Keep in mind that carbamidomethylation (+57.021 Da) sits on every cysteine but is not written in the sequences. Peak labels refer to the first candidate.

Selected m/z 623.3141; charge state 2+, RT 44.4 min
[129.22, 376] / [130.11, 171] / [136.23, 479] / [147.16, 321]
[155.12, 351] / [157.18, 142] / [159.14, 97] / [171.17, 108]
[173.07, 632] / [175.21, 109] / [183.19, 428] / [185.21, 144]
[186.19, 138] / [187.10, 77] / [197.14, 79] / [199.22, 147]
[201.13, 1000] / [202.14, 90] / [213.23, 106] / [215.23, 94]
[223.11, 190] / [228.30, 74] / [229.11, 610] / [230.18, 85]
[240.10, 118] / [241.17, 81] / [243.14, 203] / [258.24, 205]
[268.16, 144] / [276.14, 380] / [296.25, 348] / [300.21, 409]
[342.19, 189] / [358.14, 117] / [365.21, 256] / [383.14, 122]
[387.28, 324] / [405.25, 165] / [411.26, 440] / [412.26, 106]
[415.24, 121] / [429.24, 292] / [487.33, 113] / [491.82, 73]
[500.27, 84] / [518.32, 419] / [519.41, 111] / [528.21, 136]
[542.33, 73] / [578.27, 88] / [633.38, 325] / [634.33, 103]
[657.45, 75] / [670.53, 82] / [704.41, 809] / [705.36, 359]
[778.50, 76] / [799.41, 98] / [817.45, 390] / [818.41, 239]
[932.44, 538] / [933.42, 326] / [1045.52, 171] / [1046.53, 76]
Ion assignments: no assignments
Rank 1: no confident match
Measured neutral mass: 1244.614 Da

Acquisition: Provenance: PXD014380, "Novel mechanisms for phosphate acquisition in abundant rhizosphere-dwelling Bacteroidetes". The sample material stems from Flavobacterium sp. 316. Enzymatic digestion was performed using trypsin. Data were collected on Orbitrap Fusion ETD. The fragment scans are low resolution (about ±0.5 m/z).